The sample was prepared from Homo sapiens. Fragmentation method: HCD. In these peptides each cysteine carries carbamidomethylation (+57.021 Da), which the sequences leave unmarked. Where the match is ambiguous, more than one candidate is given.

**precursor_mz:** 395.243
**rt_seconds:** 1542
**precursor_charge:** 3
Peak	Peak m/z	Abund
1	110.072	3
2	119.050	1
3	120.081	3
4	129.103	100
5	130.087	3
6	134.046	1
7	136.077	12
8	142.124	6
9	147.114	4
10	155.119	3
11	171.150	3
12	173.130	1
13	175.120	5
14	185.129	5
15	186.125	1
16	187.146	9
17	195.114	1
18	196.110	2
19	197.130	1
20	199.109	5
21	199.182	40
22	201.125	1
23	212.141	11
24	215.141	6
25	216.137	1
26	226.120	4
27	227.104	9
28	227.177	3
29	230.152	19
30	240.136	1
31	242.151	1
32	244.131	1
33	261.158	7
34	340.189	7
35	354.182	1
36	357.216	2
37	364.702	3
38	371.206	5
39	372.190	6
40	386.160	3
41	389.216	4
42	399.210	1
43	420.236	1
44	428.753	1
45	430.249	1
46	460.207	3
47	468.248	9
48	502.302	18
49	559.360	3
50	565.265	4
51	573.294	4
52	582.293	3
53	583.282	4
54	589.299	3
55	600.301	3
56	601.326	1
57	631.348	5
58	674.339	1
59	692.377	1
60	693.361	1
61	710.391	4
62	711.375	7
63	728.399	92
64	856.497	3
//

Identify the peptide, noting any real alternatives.
IITKPELQNK
P(correct): 0.99

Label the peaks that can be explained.
| m/z | ion |
|---|---|
| 129.103 | y1-H2O |
| 130.087 | y1-NH3 |
| 147.114 | y1 |
| 187.146 | int IT-CO |
| 195.114 | y3++ |
| 197.130 | int IT-H2O |
| 199.109 | int PE-CO |
| 199.182 | a2 |
| 212.141 | int TK-H2O |
| 215.141 | int IT |
| 227.104 | int PE |
| 227.177 | b2 |
| 230.152 | int TK |
| 242.151 | int LQ |
| 244.131 | y2-NH3 |
| 261.158 | y2 |
| 340.189 | int PEL |
| 364.702 | y6++ |
| 371.206 | y3-H2O |
| 372.190 | y3-NH3 |
| 389.216 | y3 |
| 420.236 | y7-NH3++ |
| 428.753 | y7++ |
| 468.248 | int PELQ |
| 502.302 | y4 |
| 582.293 | int PELQN |
| 631.348 | y5 |
| 710.391 | y6-H2O |
| 711.375 | y6-NH3 |
| 728.399 | y6 |
| 856.497 | y7 |

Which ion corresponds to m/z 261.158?
That's y2 at m/z 261.158, in other words the last 2 residues (NK), charge 1+.

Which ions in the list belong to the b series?
b2.